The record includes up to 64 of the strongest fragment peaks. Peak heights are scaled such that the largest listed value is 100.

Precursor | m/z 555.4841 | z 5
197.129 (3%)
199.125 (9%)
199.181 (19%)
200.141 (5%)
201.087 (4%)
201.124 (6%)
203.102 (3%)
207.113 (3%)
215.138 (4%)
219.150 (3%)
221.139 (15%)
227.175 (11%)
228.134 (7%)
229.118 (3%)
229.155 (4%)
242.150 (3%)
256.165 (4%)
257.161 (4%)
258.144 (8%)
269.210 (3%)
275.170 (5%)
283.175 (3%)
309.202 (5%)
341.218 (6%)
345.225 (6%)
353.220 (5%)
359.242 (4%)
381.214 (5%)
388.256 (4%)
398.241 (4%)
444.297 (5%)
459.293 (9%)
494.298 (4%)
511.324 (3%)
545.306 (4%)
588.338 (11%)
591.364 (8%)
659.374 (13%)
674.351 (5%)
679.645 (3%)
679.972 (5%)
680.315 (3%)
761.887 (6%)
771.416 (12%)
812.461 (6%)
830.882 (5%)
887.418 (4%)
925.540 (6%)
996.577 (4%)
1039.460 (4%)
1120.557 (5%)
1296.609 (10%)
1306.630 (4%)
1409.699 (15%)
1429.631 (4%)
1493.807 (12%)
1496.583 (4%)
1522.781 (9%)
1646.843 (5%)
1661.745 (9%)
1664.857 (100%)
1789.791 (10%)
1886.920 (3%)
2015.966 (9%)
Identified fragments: 275.170 y2 +QK, 388.256 y3 +L, 459.293 y4 +A, 588.338 y5 +E, 659.374 y6 +A, 679.645 y18 3+, 227.175 b2 +LL, 341.218 b3 +N, 511.324 b5 +LG, 1886.920 b17, 2015.966 b18 +E, 257.161 y2-H2O, 258.144 y2-NH3, 494.298 b5-NH3, 199.181 a2, 398.241 int LNLG
Match: LLNLGLITESQAHTLEDEVAEALQK + a calcium ion in place of two protons (+37.947 Da) (site open), probability 0.40

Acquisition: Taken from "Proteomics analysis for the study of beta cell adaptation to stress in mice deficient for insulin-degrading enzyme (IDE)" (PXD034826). Sample from Mus musculus. The sample: strain: NOD; material: pancreatic islets. The peptides come from proteins digested with trypsin. The peptides were measured on timsTOF. Fragments with a clear isotope pattern were recalculated as singly charged ions.